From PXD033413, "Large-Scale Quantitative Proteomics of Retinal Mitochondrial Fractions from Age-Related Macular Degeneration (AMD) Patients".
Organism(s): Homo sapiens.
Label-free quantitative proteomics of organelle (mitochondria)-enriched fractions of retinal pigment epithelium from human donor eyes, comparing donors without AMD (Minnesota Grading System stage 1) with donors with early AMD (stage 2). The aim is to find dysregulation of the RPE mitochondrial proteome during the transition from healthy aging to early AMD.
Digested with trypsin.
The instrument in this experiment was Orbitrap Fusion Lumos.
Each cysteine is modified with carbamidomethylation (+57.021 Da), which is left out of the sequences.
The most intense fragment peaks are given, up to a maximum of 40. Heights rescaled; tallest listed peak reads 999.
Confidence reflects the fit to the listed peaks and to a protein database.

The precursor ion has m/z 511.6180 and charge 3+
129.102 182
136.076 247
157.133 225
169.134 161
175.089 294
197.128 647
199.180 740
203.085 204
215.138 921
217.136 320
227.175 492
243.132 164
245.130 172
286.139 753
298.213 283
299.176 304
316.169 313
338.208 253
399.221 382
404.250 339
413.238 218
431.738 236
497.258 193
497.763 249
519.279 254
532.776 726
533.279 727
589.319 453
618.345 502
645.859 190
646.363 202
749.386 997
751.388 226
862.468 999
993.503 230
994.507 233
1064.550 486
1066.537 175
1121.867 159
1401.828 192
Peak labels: {"y3": 404.250, "y4": 519.279, "y5": 618.345, "y6": 749.386, "y7": 862.468, "y7++": 431.738, "y8": 993.503, "y8++": 497.258, "y9": 1064.550, "y9++": 532.776, "y10++": 589.319, "y11++": 645.859, "b2": 243.132, "y1-H2O": 129.102, "b3-H2O": 338.208, "a2": 215.138, "internal AM-CO": 175.089, "internal IL-CO": 199.180, "internal AM": 203.085, "internal ML-CO": 217.136, "internal IL": 227.175, "internal ML": 245.130, "internal LLA": 298.213, "internal LAM": 316.169, "y9++ iso1": 533.279, "y11++ iso1": 646.363, "y8 iso1": 994.507}
Peptide: EILLAMLMVDKEK (almost certain)
Theoretical neutral mass: 1531.8354 Da; Error: -2.1 ppm; Bond coverage: 9 of 12; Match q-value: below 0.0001; Protein match: Calmodulin-like protein 4 (CALML4, Q96GE6); Protein positions: 128-140; Protein's organism: Homo sapiens; Precursor neutral mass: 1531.832 Da; Residues whose order the peaks leave open: E1-I2, K11-K13